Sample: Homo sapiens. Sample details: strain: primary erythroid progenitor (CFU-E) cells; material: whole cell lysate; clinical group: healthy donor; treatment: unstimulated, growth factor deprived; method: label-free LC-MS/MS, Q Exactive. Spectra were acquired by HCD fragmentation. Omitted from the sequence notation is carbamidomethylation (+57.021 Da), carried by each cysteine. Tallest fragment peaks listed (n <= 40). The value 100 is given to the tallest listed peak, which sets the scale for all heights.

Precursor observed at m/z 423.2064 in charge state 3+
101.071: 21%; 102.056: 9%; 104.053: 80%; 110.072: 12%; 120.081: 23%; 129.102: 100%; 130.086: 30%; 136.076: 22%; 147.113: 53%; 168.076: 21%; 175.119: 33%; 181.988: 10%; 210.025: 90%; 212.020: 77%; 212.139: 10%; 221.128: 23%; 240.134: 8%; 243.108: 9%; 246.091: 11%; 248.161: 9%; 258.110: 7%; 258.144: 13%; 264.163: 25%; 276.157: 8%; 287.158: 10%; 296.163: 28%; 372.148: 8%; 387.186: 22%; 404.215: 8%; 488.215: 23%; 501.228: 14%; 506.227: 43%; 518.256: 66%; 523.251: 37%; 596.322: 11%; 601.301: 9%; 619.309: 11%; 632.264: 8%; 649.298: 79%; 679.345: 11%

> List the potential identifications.
1. M(ox)KETIMNQEK (99%)

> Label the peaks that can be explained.
101.07 is Q immonium, 102.06 is E immonium, 104.05 is M immonium, 129.10 is y1-H2O, 130.09 is y1-NH3, 147.11 is y1, 212.14 is b2-CH4SO, 243.11 is internal NQ, 246.09 is internal MN, 258.11 is internal QE, 258.14 is y2-H2O, 276.16 is y2, 387.19 is y3-NH3, 404.22 is y3, 488.22 is b4-H2O, 501.23 is y4-NH3, 506.23 is b4, 518.26 is y4, 601.30 is b5-H2O, 619.31 is b5, 632.26 is y5-NH3, 649.30 is y5

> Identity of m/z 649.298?
m/z 649.298 is labelled y5, which refers to the last 5 residues (MNQEK), charge 1+.

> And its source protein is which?
Transcription factor BTF3 (BTF3, P20290), residues 45 to 54.

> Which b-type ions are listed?
b4 and b5.